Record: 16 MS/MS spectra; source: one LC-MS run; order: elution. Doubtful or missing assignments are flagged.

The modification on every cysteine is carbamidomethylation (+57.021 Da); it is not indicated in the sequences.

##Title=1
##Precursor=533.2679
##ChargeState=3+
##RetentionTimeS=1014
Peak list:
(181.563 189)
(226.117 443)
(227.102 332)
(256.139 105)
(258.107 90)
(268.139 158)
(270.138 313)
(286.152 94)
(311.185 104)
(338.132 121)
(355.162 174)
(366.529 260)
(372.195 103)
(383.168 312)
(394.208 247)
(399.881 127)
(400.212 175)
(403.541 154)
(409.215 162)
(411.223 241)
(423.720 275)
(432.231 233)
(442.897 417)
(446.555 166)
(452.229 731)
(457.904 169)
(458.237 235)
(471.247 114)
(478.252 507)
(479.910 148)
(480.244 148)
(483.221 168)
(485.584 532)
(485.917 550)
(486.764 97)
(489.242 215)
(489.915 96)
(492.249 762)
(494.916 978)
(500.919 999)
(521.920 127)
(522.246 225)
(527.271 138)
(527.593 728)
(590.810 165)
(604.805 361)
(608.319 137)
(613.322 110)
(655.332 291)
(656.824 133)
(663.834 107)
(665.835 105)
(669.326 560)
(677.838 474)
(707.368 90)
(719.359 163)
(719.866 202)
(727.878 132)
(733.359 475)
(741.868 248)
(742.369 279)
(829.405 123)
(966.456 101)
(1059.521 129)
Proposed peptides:
- (-17.03)-QRDRPARHPQEQP (0.99)
Identified fragments:
- y2-H2O, 226.12
- y2-NH3, 227.10
- b2, 268.14
- b4++, 270.14
- y3-H2O, 355.16
- b3, 383.17
- b7-NH3++, 423.72
- b7++, 432.23
- y4-H2O, 483.22
- b8-NH3++, 492.25
- b4-NH3, 522.25
- parent-H2O+++, 527.27
- parent-NH3+++, 527.59
- b10-NH3++, 604.81
- y10++, 608.32
- b10++, 613.32
- y11-H2O++, 656.82
- y11++, 665.84
- b11-NH3++, 669.33
- b11++, 677.84
- b12-NH3++, 733.36
- b12++, 741.87
- b12++ isotope, 742.37
- y9, 1059.52

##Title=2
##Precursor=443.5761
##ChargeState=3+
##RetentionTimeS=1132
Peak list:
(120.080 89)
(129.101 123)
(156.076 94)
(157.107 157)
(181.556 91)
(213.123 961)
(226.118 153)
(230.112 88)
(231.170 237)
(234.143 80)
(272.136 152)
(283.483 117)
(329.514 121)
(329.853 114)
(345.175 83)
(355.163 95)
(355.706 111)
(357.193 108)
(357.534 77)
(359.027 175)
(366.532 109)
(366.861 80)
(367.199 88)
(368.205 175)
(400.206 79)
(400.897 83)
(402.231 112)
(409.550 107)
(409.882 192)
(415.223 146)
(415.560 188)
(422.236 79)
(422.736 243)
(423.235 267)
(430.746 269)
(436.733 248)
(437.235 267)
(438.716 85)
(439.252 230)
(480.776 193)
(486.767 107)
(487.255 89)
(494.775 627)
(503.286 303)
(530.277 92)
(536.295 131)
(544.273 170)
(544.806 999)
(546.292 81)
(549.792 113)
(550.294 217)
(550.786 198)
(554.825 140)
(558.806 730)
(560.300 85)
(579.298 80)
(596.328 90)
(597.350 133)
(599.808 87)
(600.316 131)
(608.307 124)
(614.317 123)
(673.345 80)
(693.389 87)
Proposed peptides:
- RPPRPAQGQQPP (0.90)
Identified fragments:
- y2, 213.12
- b7++, 402.23
- b8-NH3++, 422.24
- b8++, 430.75
- b9++, 494.78
- b10-H2O++, 549.79
- b10-NH3++, 550.29
- b10++, 558.81

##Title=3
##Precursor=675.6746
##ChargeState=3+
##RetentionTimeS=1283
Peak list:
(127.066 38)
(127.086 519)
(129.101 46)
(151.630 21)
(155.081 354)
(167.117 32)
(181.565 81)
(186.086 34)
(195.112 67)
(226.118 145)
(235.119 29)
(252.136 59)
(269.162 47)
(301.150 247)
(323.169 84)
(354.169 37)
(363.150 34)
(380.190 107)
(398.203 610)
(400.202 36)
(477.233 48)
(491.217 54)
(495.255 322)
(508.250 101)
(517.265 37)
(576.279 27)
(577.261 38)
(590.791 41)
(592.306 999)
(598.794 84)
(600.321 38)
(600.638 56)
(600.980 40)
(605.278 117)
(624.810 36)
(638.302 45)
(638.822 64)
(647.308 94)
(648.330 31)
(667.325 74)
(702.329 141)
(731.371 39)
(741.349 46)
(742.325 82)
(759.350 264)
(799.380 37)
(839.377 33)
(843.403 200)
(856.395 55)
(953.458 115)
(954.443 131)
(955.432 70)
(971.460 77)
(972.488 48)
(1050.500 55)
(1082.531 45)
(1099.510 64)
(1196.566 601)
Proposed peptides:
- GPAGRPGEVGPPGPPGPAGEKGS (0.80)
- something else (0.20)
Identified fragments:
- a2, 127.09
- b2, 155.08
- b3, 226.12
- y7++, 323.17
- y9++, 400.20
- y5, 477.23
- b7-NH3, 576.28
- y20+++, 600.64
- y8, 702.33
- y9, 799.38
- y11, 953.46
Looks chimeric with: GPPQQGGHPPPPQG (2+), giving y3 301.15, b4 380.19, y4 398.20, y5 495.26, b5 508.25, y6 592.31, b8 759.35, y9 843.40, y10 971.46, b11 1050.50

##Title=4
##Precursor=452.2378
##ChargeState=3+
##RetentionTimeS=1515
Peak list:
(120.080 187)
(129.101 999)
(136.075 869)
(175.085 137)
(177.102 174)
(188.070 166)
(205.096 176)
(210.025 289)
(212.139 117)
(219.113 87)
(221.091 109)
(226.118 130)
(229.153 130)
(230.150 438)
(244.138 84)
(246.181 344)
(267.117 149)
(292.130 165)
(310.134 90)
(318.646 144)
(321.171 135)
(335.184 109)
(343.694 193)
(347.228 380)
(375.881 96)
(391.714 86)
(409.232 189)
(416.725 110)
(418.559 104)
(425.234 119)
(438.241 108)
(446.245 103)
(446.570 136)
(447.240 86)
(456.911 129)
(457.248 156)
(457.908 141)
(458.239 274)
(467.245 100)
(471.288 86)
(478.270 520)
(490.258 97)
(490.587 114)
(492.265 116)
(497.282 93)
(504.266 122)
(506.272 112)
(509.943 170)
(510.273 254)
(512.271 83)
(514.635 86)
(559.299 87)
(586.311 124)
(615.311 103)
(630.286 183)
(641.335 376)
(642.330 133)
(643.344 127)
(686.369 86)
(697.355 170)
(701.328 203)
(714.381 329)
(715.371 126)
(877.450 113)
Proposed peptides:
- KKDVDGAYMTKV (0.99)
Identified fragments:
- b2++, 129.10
- immonium Y, 136.08
- internal TK-H2O, 212.14
- y2-NH3, 229.15
- internal TK, 230.15
- y2, 246.18
- internal GAY, 292.13
- y5++, 321.17
- y3, 347.23
- parent-NH3+++, 446.57
- b4, 471.29
- y4, 478.27
- b5, 586.31
- y5, 641.34
- b6, 643.34
- b7-NH3, 697.36
- b7, 714.38
- b8, 877.45

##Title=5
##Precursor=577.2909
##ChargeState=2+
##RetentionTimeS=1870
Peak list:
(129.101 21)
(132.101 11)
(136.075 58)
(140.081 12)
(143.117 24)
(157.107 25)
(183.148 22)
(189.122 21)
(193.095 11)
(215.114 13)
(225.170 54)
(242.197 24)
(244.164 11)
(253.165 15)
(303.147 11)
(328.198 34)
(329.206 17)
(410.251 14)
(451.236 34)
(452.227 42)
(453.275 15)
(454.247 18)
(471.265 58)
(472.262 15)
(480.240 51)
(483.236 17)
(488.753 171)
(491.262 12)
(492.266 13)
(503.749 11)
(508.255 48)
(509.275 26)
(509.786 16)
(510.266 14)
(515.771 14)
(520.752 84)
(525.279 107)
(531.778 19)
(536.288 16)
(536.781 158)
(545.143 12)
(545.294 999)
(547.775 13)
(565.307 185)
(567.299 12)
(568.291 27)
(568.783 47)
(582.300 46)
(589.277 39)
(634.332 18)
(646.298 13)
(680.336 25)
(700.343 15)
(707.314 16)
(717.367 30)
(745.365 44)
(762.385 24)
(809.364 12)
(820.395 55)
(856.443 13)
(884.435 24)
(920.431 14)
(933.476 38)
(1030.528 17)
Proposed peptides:
- RLGM(+15.99)DGYRGI (0.99)
Identified fragments:
- y1, 132.10
- immonium Y, 136.08
- y2, 189.12
- a2, 242.20
- b2-NH3, 253.17
- y3-NH3, 328.20
- b4-CH4SO, 410.25
- b8++, 483.24
- y4-NH3, 491.26
- b5-CH4SO, 525.28
- parent-CH4SO++, 545.29
- y5, 565.31
- parent-H2O++, 568.29
- parent-NH3++, 568.78
- b6-CH4SO, 582.30
- b5, 589.28
- b6, 646.30
- y6, 680.34
- b7-CH4SO, 745.37
- b7, 809.36
- y8-CH4SO, 820.40
- y9-CH4SO, 933.48

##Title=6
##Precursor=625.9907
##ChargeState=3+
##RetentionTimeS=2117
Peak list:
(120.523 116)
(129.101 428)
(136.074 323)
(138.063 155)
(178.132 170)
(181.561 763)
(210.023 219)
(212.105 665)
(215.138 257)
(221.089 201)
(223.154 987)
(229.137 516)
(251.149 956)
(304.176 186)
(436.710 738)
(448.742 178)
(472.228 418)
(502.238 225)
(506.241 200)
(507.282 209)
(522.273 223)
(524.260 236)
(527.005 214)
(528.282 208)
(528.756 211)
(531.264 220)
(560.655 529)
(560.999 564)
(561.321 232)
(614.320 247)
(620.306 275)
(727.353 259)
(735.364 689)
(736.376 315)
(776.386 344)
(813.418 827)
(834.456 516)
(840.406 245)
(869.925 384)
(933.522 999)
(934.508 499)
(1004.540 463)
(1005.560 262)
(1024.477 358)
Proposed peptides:
- HLAMAPNHAVVSRMDKV (0.90)
Identified fragments:
- a2, 223.15
- b2, 251.15
- b3-H2O, 304.18
- b8++, 436.71
- b9++, 472.23
- b5, 524.26
- b7, 735.36
- y15++, 813.42
- y7, 834.46
- y8, 933.52
- y9, 1004.54

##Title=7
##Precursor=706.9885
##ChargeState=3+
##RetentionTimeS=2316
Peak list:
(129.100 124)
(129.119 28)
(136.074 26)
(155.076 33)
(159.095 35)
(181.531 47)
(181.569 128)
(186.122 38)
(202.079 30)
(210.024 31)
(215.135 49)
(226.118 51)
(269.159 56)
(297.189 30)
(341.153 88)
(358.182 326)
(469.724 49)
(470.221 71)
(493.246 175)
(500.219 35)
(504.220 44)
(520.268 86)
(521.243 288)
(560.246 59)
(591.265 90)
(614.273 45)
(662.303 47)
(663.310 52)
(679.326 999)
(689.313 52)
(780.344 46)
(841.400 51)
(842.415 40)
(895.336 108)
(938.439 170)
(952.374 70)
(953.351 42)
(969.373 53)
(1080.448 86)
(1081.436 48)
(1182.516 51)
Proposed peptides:
- RYWCNDGKTPGAVNACHL (0.90)
Identified fragments:
- immonium Y, 136.07
- immonium W, 159.10
- internal PGA, 226.12
- y2, 269.16
- y9++, 469.72
- y4, 500.22
- b9++, 591.27
- y5, 614.27
- y8, 841.40
- b6, 895.34
- y9, 938.44
- b7, 952.37
- b8, 1080.45

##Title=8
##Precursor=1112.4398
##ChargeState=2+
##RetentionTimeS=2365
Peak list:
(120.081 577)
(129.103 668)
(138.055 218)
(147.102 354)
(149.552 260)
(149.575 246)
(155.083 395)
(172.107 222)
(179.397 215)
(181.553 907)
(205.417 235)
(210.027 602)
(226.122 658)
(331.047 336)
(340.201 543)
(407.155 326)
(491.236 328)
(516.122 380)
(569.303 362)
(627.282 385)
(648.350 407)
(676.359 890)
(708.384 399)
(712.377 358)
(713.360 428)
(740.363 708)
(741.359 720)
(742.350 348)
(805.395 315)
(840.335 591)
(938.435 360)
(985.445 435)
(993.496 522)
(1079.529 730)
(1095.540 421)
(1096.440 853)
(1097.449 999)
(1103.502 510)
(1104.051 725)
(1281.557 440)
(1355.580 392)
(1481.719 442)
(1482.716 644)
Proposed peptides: none found

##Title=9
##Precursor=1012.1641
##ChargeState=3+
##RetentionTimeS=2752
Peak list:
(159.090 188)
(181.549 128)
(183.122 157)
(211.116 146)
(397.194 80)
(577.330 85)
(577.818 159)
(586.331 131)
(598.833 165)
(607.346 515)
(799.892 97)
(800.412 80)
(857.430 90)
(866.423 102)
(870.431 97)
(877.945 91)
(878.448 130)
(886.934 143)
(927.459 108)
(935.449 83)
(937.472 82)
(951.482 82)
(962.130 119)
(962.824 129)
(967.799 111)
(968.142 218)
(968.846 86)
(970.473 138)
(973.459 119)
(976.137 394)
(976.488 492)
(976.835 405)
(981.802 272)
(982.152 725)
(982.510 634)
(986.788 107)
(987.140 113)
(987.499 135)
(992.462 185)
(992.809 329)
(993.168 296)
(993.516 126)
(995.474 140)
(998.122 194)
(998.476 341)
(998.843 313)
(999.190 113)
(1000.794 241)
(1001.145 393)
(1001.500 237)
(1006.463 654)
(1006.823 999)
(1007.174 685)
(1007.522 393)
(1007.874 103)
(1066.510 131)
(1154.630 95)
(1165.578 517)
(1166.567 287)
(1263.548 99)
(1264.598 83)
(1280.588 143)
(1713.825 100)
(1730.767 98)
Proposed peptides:
- RAWVAWRNRCQNRDVRQYVQGCGV (0.60)
- something else (0.40)
Identified fragments:
- immonium W, 159.09
- b2-NH3, 211.12
- b3-NH3, 397.19
- b9++, 598.83
- b12++, 799.89
- b13++, 877.95
- b13++ isotope, 878.45
- b14++, 935.45
- b15-NH3++, 976.49
- y9, 1066.51
- y10, 1165.58
- y11, 1280.59

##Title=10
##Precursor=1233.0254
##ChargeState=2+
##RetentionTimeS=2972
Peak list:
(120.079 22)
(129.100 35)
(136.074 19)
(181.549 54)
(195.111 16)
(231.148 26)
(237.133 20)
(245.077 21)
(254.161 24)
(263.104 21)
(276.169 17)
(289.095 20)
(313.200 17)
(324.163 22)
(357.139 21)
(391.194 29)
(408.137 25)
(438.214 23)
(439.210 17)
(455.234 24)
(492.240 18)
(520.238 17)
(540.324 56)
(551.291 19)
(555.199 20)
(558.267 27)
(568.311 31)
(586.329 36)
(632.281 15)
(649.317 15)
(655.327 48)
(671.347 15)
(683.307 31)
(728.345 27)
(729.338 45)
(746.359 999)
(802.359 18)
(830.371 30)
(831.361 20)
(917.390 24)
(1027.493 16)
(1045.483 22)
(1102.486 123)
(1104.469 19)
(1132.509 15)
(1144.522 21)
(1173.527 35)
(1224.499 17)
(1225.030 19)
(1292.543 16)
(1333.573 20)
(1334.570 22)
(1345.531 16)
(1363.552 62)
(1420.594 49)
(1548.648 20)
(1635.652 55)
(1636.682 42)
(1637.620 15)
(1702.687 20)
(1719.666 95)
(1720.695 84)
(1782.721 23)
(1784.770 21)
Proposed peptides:
- KFDEYFSQSCAPGSDPRSNLC (0.99)
Identified fragments:
- immonium F, 120.08
- immonium Y, 136.07
- internal DE, 245.08
- internal PR, 254.16
- internal FD, 263.10
- b2, 276.17
- internal PGSD, 357.14
- b3, 391.19
- internal DEY, 408.14
- internal PRSN, 455.23
- a4, 492.24
- b4, 520.24
- y5-NH3, 632.28
- y5, 649.32
- b5, 683.31
- y6-H2O, 728.35
- y6-NH3, 729.34
- y6, 746.36
- b6, 830.37
- b7, 917.39
- b8, 1045.48
- y10, 1102.49
- b9, 1132.51
- y11, 1173.53
- parent-NH3++, 1224.50
- b10, 1292.54
- y12, 1333.57
- y12 isotope, 1334.57
- b11-H2O, 1345.53
- b11, 1363.55
- y13, 1420.59
- y14, 1548.65
- y15, 1635.65
- b15-NH3, 1702.69
- b15, 1719.67
- y16, 1782.72

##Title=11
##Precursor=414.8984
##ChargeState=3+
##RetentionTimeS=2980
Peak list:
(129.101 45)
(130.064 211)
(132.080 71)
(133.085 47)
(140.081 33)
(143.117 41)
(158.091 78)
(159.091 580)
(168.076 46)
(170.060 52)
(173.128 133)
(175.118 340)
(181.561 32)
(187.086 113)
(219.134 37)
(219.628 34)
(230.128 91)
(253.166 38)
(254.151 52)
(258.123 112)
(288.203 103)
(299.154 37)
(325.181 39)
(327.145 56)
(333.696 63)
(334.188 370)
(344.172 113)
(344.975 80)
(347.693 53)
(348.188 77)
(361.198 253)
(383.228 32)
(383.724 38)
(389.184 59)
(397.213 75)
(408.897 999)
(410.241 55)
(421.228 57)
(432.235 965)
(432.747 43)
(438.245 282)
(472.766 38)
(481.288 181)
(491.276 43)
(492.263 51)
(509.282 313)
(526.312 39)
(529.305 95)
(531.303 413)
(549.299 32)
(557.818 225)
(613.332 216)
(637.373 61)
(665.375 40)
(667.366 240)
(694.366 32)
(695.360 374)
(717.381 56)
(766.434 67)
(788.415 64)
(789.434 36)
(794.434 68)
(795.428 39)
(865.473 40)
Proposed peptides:
- QGIRAWVAWR (0.99)
Identified fragments:
- a2, 158.09
- immonium W, 159.09
- b2-H2O, 168.08
- y1, 175.12
- b4-H2O++, 219.13
- b4-NH3++, 219.63
- internal AW-CO, 230.13
- internal AW, 258.12
- y2-NH3, 344.17
- b6-H2O++, 347.69
- b6-NH3++, 348.19
- y2, 361.20
- parent-H2O+++, 408.90
- y3, 432.24
- b8-H2O++, 432.75
- b4-NH3, 438.25
- y7++, 472.77
- b5-NH3, 509.28
- b5, 526.31
- y8++, 529.31
- y4, 531.30
- y9-NH3++, 549.30
- y9++, 557.82
- b6-NH3, 695.36
- y5, 717.38
- y6, 788.42
- b7-NH3, 794.43
- b8-NH3, 865.47

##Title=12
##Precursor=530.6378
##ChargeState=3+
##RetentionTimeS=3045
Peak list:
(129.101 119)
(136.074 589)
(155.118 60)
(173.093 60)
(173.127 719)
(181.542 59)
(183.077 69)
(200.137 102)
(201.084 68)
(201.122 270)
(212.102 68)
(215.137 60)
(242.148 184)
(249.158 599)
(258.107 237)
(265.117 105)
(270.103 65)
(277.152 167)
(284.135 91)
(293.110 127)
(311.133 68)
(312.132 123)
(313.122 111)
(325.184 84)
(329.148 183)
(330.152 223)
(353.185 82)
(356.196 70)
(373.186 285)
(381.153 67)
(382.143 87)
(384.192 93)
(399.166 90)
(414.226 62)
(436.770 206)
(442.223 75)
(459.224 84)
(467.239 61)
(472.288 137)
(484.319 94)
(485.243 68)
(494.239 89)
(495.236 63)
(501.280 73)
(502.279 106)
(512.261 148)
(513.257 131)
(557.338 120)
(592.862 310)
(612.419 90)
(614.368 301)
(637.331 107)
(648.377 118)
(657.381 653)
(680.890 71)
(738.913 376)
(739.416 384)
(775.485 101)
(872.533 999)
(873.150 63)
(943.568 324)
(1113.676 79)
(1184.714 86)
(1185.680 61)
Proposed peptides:
- IYEAGLAPYKLRPV (0.99)
Identified fragments:
- immonium Y, 136.07
- y2, 215.14
- internal AGL, 242.15
- a2, 249.16
- internal EAG, 258.11
- internal YE-CO, 265.12
- b2, 277.15
- internal YE, 293.11
- y7++, 436.77
- b4-H2O, 459.22
- y8++, 472.29
- y4, 484.32
- y10++, 557.34
- y11++, 592.86
- y5, 612.42
- y12-H2O++, 648.38
- y12++, 657.38
- y13++, 738.91
- y13++ isotope, 739.42
- y6, 775.49
- y7, 872.53
- y8, 943.57
- y10, 1113.68
- y11, 1184.71

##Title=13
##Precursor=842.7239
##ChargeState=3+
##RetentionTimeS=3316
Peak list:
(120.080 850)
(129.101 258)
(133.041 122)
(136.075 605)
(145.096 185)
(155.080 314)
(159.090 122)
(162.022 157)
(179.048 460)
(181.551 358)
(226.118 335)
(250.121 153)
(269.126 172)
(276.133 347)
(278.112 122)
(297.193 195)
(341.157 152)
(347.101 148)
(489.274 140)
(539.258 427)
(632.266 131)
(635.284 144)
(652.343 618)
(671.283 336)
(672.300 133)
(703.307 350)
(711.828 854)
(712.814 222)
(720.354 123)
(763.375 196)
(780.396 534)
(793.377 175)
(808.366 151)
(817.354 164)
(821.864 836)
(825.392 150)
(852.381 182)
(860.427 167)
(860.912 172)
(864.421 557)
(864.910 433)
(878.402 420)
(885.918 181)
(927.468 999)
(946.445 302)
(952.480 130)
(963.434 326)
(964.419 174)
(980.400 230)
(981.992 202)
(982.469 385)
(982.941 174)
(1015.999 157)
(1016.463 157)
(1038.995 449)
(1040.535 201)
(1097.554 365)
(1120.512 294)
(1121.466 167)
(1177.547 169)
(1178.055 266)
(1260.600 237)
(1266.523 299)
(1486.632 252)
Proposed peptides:
- ATNYNAGDRSTDYGIFQINSRY (0.99)
Identified fragments:
- immonium F, 120.08
- immonium Y, 136.08
- a2, 145.10
- b2-H2O, 155.08
- internal NY-CO, 250.12
- b3-H2O, 269.13
- internal FQ, 276.13
- internal NY, 278.11
- y4, 539.26
- b6, 635.28
- y5, 652.34
- y6-NH3, 763.38
- y6, 780.40
- y14++, 860.43
- y7, 927.47
- y16++, 946.45
- b9, 963.43
- y18++, 1039.00
- y8, 1040.54
- y9, 1097.55
- y19++, 1120.51
- y20++, 1177.55
- y20++ isotope, 1178.06
- b12, 1266.52
- b14, 1486.63

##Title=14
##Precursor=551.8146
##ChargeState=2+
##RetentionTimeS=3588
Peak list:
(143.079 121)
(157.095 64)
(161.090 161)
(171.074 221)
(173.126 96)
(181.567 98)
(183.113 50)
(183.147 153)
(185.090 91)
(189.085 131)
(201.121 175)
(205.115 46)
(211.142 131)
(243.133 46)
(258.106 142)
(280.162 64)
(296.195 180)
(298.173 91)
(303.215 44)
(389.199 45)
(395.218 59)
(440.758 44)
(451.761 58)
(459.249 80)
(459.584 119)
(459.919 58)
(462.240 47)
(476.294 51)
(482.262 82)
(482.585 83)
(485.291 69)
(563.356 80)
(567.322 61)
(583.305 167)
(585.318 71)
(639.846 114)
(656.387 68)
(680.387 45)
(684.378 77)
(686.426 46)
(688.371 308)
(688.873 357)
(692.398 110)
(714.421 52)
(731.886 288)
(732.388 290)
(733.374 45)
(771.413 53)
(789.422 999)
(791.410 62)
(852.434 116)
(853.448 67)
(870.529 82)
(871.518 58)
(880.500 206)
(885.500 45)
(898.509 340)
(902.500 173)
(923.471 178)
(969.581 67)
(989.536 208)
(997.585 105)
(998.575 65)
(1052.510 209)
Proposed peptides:
- LSLPRFPSVS (0.99)
Identified fragments:
- a2, 173.13
- b2-H2O, 183.11
- b2, 201.12
- y2, 205.12
- internal SLP-H2O, 280.16
- b3-H2O, 296.20
- internal SLP, 298.17
- y4, 389.20
- y7++, 395.22
- b8-H2O++, 440.76
- y8++, 451.76
- internal PRFPSV, 684.38
- a6, 686.43
- b6, 714.42
- y7-H2O, 771.41
- y7, 789.42
- b8-H2O, 880.50
- y8-NH3, 885.50
- b8, 898.51
- y8, 902.50
- a9, 969.58
- y9, 989.54
- b9, 997.59

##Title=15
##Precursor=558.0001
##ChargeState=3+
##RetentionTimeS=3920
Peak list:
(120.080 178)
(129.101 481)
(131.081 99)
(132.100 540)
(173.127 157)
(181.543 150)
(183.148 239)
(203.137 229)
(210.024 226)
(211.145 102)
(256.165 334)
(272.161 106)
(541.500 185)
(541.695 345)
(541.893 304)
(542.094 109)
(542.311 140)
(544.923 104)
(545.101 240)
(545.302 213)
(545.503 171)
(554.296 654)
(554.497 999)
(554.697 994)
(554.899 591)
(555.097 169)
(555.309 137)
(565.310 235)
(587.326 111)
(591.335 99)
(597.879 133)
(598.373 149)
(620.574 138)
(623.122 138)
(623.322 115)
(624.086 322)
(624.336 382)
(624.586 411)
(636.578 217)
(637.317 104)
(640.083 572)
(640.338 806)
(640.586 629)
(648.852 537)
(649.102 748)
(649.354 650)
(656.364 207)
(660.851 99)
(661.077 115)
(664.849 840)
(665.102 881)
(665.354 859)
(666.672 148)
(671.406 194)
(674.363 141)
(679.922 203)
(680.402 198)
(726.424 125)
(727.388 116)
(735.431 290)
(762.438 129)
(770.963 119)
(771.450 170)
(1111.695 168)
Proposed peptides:
- KSIVEKSILLTEQAL (0.90)
Identified fragments:
- y1, 132.10
- y2, 203.14
- b11-H2O++, 597.88
- b11-NH3++, 598.37
- y6-H2O, 656.36
- b12++, 671.41
- y6, 674.36
- b13-H2O++, 726.42
- b13++, 735.43
- b14-NH3++, 762.44
- b10, 1111.70

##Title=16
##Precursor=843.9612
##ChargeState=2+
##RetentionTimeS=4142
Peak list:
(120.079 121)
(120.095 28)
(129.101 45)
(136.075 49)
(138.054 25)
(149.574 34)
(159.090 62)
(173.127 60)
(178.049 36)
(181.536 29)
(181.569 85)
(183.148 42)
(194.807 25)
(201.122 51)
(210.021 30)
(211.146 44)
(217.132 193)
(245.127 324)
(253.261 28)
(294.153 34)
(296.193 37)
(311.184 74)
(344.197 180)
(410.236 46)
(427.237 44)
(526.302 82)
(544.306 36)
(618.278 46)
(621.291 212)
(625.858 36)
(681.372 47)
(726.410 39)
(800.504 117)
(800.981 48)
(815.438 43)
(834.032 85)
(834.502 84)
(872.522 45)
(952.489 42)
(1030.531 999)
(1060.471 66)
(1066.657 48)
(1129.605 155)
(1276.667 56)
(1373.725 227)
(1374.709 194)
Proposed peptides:
- LSLPFVPGRVPPSSFS (0.90)
Identified fragments:
- immonium F, 120.08
- a2, 173.13
- internal LP-CO, 183.15
- b2, 201.12
- internal LP, 211.15
- internal PF, 245.13
- b3-H2O, 296.19
- internal PGR, 311.18
- internal PFV, 344.20
- y6, 621.29
- y10, 1030.53
- b10, 1066.66
- y11, 1129.61
- y12, 1276.67
- y13, 1373.73

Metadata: The sample derives from Homo sapiens. The sample: material: tear fluid; extract: endogenous peptides (10 kDa filtrate). The experiment did not involve protease digestion of the sample. Instrument: Orbitrap Eclipse, HCD.